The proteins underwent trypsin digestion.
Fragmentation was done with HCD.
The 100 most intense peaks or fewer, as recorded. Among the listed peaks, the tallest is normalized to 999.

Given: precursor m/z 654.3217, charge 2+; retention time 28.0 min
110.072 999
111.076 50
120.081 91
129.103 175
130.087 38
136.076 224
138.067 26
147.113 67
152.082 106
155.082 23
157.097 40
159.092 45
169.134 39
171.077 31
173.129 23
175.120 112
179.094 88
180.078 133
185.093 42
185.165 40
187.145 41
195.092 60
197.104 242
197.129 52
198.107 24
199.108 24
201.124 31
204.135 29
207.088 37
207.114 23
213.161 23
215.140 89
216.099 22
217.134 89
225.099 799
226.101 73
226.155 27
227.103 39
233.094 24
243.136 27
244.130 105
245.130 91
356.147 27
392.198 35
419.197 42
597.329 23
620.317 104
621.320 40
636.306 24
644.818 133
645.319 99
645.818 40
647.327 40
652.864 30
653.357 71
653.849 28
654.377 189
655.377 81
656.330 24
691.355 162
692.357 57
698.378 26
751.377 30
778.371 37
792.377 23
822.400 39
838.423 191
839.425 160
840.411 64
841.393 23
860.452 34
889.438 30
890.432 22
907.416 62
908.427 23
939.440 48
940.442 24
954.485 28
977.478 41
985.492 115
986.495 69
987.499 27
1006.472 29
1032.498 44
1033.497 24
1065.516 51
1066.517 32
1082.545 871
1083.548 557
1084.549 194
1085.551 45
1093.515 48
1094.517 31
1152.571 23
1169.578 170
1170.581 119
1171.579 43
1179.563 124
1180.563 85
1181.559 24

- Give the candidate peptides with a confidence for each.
  - ITSVEMFSTHR (0.99)

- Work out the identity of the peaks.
  Imm-H at 110.072, Imm-H+i at 111.076, Imm-F at 120.081, y1 at 175.120, a2 at 187.145, b2-H2O at 197.129, b2 at 215.140, y5 at 647.327, y6 at 778.371, y7 at 907.416, y7+i at 908.427, y8 at 1006.472, y9 at 1093.515, y9+i at 1094.517

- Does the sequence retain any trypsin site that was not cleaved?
  No, none.